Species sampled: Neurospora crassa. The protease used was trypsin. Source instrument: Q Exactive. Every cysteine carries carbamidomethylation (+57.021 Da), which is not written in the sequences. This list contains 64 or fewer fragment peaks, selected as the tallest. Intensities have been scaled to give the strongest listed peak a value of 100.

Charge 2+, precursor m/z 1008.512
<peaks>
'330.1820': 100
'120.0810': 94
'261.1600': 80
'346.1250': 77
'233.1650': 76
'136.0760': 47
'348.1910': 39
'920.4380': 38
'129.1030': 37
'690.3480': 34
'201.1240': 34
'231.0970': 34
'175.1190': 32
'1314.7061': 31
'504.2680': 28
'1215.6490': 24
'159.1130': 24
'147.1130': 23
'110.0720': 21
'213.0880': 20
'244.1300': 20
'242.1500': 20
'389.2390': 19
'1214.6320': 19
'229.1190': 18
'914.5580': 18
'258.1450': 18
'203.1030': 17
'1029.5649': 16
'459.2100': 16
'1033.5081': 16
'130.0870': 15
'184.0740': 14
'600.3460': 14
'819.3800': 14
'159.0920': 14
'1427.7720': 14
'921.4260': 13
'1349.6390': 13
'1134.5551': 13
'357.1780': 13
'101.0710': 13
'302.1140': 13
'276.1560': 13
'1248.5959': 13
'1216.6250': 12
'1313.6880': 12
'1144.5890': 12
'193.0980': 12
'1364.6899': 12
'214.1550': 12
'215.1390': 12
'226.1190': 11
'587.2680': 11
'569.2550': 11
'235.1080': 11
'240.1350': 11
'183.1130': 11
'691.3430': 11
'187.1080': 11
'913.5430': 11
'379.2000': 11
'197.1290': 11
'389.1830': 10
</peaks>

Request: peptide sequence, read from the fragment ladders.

The precursor at m/z 1008.512 with charge 2+ has a neutral mass of 2015.009 Da.

y-ion ladder, read starting at the C-terminus, from H2O plus a proton (19.018):
y1 147.1130: +128.0952 = K
y2 276.1560: +129.0430 = E
y3 389.2390: +113.0830 = L/I
y4 504.2680: +115.0290 = D
y5 690.3480: +186.0800 = W
y6 819.3800: +129.0320 = E
y7 920.4380: +101.0580 = T
y8 1033.5081: +113.0701 = L/I
y9 1134.5551: +101.0470 = T
y10 1248.5959: +114.0408 = N
y11 1349.6390: +101.0431 = T
What remains between the final y ion and the whole peptide (MH+)? 666.38 = a gap, not read here

In the b series, reading runs from the N-terminus and begins at a proton (1.007):
b2 261.1600: +260.1527 = a gap that may be F + L/I (this step gives no order)
b3 348.1910: +87.0310 = S

Across the two ladders, b 348.1910 to the complement of y 1349.6390: 319.19 = a gap, not read here

Result: (260.1527 Da)S(319.19 Da)TNTLTEWDLEK, incomplete where a mass is shown. L is written for L/I.

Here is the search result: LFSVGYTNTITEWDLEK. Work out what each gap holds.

- LF: calculated 260.152, observed 260.1527
- VGY: calculated 319.153, observed 319.19
Whole peptide: calculated 2014.989 Da, measured 2015.009.

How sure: 90%
Matched peaks: 147.11 -> y1 | 276.16 -> y2 | 389.24 -> y3 | 504.27 -> y4 | 690.35 -> y5 | 819.38 -> y6 | 920.44 -> y7 | 1033.51 -> y8 | 1134.56 -> y9 | 1248.60 -> y10 | 1349.64 -> y11 | 261.16 -> b2 | 348.19 -> b3 | 129.10 -> y1-H2O | 130.09 -> y1-NH3 | 258.15 -> y2-H2O | 330.18 -> b3-H2O | 233.17 -> a2 | 159.11 -> internal SV-CO | 187.11 -> internal SV | 197.13 -> internal TI-H2O | 201.12 -> internal DL-CO | 203.10 -> internal TE-CO | 213.09 -> internal TE-H2O | 215.14 -> internal TI | 226.12 -> internal SVG-H2O | 229.12 -> internal DL | 231.10 -> internal TE | 235.11 -> internal FS | 244.13 -> internal SVG | 302.11 -> internal WD | 120.08 -> Imm-F | 136.08 -> Imm-Y | 159.09 -> Imm-W